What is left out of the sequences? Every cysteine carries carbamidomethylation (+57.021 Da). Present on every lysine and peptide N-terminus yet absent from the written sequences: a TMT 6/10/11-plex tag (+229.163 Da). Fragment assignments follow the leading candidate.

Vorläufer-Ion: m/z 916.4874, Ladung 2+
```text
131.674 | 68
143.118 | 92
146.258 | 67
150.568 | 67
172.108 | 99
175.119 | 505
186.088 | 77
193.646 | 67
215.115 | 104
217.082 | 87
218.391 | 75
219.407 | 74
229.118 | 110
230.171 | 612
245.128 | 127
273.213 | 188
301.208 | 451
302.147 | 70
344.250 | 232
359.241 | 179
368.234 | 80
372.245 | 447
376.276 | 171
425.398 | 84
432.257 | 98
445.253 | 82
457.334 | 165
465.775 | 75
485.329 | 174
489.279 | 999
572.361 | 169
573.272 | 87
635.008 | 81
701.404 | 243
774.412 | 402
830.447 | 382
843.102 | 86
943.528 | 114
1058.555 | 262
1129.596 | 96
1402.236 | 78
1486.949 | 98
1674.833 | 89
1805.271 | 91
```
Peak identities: 175.119 = y1+, 215.115 = y2-NH3+, 217.082 = SE internal, 229.118 = LD internal, 230.171 = whole tag, 273.213 = a1+, 301.208 = b1+, 344.250 = a2+, 372.245 = b2+, 457.334 = a3+, 485.329 = b3+, 489.279 = y5+, 572.361 = b4+, 701.404 = b5+, 774.412 = y8+, 830.447 = b6+, 943.528 = b7+, 1058.555 = b8+, 1129.596 = b9+
Candidate: AALSEELDAVDTGVGR (confidence 99%)
Formula: C74[13C]4H131N20[15N]O29
Precursor error: +4.2 ppm
Intensity explained: 72%
Backbone bonds with an ion: 11 of 15
Protein: DNA fragmentation factor subunit alpha (Dffa, O54786)
Protein positions: 214-229
Species: Mus musculus
Precursor neutral mass: 1830.960 Da
Order taken from the database: V10-D11, T12-G15

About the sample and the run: Sample: Mus musculus. Sample conditions: material: spinal cord, Triton X-100 insoluble fraction; extract: 0.5% Triton X-100 insoluble fraction. The digest was prepared with trypsin. Analysis was carried out on Orbitrap Fusion Lumos.